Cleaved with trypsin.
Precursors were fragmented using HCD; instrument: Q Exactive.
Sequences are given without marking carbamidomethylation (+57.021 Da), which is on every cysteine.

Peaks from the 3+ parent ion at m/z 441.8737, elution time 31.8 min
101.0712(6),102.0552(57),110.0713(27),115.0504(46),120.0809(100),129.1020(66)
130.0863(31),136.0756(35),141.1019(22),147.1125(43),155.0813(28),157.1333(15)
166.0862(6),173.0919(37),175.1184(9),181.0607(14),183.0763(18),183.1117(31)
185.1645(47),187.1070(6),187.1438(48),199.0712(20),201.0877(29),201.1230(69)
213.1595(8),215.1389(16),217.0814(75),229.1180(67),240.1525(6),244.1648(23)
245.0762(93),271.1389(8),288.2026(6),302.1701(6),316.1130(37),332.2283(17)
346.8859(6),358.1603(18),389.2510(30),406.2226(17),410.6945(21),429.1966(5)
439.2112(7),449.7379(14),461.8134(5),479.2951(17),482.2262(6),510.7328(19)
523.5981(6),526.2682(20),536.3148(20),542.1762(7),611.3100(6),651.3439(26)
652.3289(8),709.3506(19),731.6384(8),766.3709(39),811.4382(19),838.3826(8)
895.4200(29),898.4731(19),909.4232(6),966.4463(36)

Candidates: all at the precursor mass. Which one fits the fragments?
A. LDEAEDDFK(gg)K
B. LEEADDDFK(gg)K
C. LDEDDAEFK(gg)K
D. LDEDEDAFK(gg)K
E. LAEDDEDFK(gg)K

Which one? A, LDEAEDDFK(gg)K. Matched b and y fragment ions: 10 for A, 5 for B, 6 for C, 6 for D and 6 for E.

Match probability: 0.99
Assigned peaks:
ion	m/z
immonium E	102.0552
immonium F	120.0809
y1-H2O+	129.1020
y1-NH3+	130.0863
y1+	147.1125
a2+	201.1230
b2+	229.1180
int. DEA	316.1130
b3+	358.1603
y2+	389.2510
b4+	429.1966
y3+	536.3148
y4+	651.3439
y5+	766.3709
y6+	895.4200
y7+	966.4463